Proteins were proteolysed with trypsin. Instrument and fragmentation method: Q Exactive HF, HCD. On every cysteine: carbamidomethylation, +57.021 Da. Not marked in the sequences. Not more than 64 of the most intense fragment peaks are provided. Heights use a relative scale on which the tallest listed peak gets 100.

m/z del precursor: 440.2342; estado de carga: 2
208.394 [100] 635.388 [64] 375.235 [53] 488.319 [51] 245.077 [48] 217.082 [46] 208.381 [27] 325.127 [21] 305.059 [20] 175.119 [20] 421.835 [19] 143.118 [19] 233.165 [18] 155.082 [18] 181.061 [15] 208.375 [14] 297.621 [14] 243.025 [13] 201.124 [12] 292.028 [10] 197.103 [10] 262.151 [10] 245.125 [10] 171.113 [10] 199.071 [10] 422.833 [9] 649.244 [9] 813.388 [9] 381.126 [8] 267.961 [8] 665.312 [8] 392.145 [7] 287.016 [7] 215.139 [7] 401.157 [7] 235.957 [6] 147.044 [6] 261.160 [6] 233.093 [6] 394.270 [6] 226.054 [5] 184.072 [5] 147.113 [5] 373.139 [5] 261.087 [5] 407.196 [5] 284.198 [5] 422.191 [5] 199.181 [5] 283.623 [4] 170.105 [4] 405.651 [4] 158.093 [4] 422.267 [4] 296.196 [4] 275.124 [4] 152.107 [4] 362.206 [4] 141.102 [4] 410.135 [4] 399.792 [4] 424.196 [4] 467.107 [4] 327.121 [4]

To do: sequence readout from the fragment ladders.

Charge 2+ and m/z 440.2342 put the neutral mass of the precursor at 878.454 Da.

y ladder from the C-terminus, baseline water + proton = 19.018:
y1 175.119: +156.101 = R
y2 262.151: +87.032 = S
y3 375.235: +113.084 = L/I
y4 488.319: +113.084 = L/I
y5 635.388: +147.069 = F
Mass difference, last y ion to MH+: 244.07 = a gap that could be D + E, or M(+15.99) + P

b fragments, read from the N-terminus, starting with one proton (1.007):
b2 245.077: +244.070 = a gap that could be D + E, or M(+15.99) + P
b3 392.145: +147.068 = F

What the steps support is <244.070>FLLSR; they leave the rest open. Any L could be I.

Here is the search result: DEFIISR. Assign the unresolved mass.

- DE: calculated 244.070, observed 244.070
Whole peptide: calculated 878.450 Da, measured 878.454.

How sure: 0.98
Assigned peaks: 158.093 y(1)-NH3 | 175.119 y(1) | 217.082 a(2) | 245.077 b(2) | 245.125 y(2)-NH3 | 262.151 y(2) | 375.235 y(3) | 392.145 b(3) | 488.319 y(4) | 635.388 y(5)